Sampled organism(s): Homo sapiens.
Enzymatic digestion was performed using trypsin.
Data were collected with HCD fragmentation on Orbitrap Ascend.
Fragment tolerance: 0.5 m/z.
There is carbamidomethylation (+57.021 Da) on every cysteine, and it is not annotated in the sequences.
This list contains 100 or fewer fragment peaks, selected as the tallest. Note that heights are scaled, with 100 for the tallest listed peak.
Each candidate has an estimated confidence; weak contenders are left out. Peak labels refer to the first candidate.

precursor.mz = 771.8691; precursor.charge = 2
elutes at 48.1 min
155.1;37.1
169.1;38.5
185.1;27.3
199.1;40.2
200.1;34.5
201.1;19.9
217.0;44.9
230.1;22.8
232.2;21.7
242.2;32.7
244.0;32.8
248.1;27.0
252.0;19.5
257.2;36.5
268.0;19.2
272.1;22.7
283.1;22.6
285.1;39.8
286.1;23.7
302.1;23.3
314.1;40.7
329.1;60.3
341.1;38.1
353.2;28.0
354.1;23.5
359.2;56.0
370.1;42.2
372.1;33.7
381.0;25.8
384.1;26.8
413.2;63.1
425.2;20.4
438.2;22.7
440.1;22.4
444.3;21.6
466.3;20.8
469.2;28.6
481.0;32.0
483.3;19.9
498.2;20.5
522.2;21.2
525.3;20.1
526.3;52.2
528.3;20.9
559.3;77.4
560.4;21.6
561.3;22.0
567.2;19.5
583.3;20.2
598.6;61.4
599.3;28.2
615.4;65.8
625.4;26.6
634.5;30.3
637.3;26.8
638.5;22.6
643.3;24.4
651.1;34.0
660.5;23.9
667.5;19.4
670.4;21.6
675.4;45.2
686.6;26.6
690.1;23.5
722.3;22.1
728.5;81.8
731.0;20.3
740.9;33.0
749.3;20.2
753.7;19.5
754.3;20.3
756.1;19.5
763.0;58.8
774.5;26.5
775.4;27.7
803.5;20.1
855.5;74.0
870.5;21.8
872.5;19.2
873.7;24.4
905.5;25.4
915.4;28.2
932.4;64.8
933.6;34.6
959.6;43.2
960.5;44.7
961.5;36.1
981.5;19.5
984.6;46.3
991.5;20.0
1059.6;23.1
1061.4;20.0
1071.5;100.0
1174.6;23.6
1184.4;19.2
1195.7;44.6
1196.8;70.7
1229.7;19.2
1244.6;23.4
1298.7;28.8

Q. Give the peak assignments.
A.
- 185.1: y1 +R(+10)
- 314.1: y2 +E
- 643.3: y5 +TID
- 855.5: y7 +PD
- 984.6: y8 +E
- 1071.5: y9 +S
- 1184.4: y10 +L
- 1298.7: y11 +N
- 359.2: b3 +MIN
- 559.3: b5 +LS
- 1229.7: b11
- 525.3: y4-NH3
- 341.1: b3-H2O
- 670.4: b6-H2O
- 217.0: a2
- 444.3: a4
- 872.5: a8
- 763.0: precursor-H2O++
- 560.4: b5 iso1

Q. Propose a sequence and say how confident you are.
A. MINLSEPDTIDER(+10)
Posterior probability: 99%
Next best: nothing close

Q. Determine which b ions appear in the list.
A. b3, b5 and b11.

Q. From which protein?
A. Plastin-1 (PLS1, Q14651), residues 168 to 180.